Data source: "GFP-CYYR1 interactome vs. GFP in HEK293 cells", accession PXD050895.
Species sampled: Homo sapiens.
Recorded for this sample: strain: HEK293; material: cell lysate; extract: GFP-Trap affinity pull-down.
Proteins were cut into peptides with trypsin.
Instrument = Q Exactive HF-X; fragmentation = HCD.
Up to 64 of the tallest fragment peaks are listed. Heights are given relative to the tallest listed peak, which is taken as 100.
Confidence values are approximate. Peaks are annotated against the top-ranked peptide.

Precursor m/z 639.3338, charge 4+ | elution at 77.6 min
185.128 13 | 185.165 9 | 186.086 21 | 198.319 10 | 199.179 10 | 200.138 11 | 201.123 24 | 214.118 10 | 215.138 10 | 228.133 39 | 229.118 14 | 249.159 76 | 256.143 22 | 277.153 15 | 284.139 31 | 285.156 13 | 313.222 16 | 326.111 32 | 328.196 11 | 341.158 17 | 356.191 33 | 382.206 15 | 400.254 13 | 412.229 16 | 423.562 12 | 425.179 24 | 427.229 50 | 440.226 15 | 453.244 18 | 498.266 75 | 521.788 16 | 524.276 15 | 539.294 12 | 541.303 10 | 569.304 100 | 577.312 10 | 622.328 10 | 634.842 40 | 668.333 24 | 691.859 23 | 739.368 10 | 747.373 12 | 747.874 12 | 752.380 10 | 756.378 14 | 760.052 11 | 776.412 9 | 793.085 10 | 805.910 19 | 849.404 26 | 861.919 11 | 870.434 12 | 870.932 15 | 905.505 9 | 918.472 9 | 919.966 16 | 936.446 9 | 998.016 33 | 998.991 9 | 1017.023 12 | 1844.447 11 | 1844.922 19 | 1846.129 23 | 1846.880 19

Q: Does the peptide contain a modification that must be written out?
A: None to report.

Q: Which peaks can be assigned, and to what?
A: {"905.505": "y7", "521.788": "y8++ +H", "634.842": "y10++ +PE", "423.562": "y10+++", "691.859": "y11++ +N", "756.378": "y12++ +E", "805.910": "y13++ +V", "870.434": "y14++ +E", "919.966": "y15++ +V", "998.016": "y17++ +GV", "760.052": "y19+++ +PW", "277.153": "b2 +LY", "200.138": "y3-NH3++", "577.312": "y9-H2O++", "747.373": "y12-H2O++", "747.874": "y12-NH3++", "861.919": "y14-NH3++", "356.191": "b3-H2O", "249.159": "a2", "341.158": "internal PWG", "440.226": "internal PWGV", "539.294": "internal PWGVV", "668.333": "internal PWGVVE", "870.932": "y14++ isotope"}

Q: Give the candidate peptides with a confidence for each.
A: LYPWGVVEVENPEHNDFLKLR
How sure: confident, 99%
Lower-ranked matches: none found

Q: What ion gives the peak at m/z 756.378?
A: m/z 756.378 is identified as y12++, representing the last 12 residues (ENPEHNDFLKLR), charge 2+.

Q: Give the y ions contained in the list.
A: y7, y8, y10, y11, y12, y13, y14, y15, y17 and y19.

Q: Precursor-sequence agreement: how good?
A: From the calculated m/z, 639.3327, an error of +1.8 ppm follows.

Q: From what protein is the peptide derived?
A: Septin-2 (SEPTIN2, Q15019), residues 257 to 277.